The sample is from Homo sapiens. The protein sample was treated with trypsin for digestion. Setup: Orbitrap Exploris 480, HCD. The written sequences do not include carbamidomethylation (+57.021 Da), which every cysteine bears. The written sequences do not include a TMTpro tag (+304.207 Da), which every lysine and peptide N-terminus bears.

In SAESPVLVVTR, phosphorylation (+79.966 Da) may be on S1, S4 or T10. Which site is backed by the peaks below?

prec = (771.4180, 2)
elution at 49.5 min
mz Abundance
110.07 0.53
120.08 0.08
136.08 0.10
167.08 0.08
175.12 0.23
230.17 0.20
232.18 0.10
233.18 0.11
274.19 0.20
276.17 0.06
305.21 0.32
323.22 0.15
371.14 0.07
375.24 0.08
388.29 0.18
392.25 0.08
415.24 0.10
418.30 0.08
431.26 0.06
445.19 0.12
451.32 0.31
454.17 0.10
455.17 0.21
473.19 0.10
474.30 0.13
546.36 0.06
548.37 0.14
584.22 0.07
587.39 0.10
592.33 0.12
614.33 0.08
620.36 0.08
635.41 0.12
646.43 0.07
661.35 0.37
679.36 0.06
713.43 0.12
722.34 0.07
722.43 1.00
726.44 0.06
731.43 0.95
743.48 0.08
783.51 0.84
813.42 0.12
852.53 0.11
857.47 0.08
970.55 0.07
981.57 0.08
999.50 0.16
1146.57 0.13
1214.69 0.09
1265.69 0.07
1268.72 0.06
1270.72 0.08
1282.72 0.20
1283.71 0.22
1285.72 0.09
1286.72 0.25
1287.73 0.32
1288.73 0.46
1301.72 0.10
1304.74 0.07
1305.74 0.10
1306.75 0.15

ion(s): b1+ at 392.25 and b3+ at 592.33 | fits: S4 | does not fit: S1. The ion evidence from y4+ at 474.30, y5+ at 587.39 and y7+ at 783.51 matches a modified S4 and not a modification on T10. site: S4 | peptide: SAES[Phospho]PVLVVTR.

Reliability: near certain, 99%
Labelled peaks: y1+ = 175.12; y2+ = 276.17; tag ion = 305.21; y3+ = 375.24; b1+ = 392.25; y4+ = 474.30; y5+ = 587.39; b3+ = 592.33; b4-H3PO4+ = 661.35; precursor-H3PO4++ = 722.43; y7+ = 783.51; y8-H3PO4+ = 852.53; b6-H3PO4+ = 857.47; b7-H3PO4+ = 970.55; y9-H3PO4+ = 981.57